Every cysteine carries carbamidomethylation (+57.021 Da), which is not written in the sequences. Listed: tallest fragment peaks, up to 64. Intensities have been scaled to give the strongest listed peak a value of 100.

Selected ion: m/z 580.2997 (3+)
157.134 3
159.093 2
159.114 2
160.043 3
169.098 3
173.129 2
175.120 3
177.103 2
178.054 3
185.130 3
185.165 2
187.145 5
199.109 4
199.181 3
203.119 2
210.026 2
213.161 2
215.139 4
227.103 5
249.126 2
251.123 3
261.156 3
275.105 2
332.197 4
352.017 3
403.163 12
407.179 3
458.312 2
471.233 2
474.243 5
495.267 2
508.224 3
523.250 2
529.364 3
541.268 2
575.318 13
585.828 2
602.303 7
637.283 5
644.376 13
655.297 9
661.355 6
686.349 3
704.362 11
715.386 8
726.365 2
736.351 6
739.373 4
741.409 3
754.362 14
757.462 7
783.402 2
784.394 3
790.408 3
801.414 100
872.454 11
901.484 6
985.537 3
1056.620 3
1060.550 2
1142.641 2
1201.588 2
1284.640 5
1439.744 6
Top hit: FMQTFVLAPEGSVANK (prob. 99%)
Precursor error: +0.7 ppm
Share of listed intensity explained: 60%
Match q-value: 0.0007
Protein: Ras GTPase-activating protein-binding protein 1 (G3BP1, Q13283)
Protein positions: 108-123
Organism: Homo sapiens
Neutral mass: 1737.877 Da
Peak labels:
  801.414 y8+
  754.362 b6+
  575.318 y6+
  704.362 y7+
  872.454 y9+
  655.297 b5+
  736.351 b6-H2O+
  227.103 int(PE)
  637.283 b5-H2O+
  332.197 y3+
  199.109 int(PE-CO)
  251.123 a2+
  157.134 int(LA-CO)
  185.130 int(LA)
  407.179 b3+
  508.224 b4+
  261.156 y2+
  686.349 y7-H2O+
  784.394 y8-NH3+
  169.098 int(AP)
  985.537 y10+
  726.365 a6+
  185.165 int(VL-CO)
  783.402 y8-H2O+
  249.126 int(TF)
  541.268 int(PEGSVA)
  213.161 int(VL)

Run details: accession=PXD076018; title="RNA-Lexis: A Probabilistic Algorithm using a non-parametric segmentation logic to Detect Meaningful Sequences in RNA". The analysed material came from Homo sapiens. The sample was digested using trypsin. The mass spectrometer was Orbitrap Exploris 480. These are deconvoluted peaks, so an ion of higher charge, the precursor included, can appear at its 1+ m/z.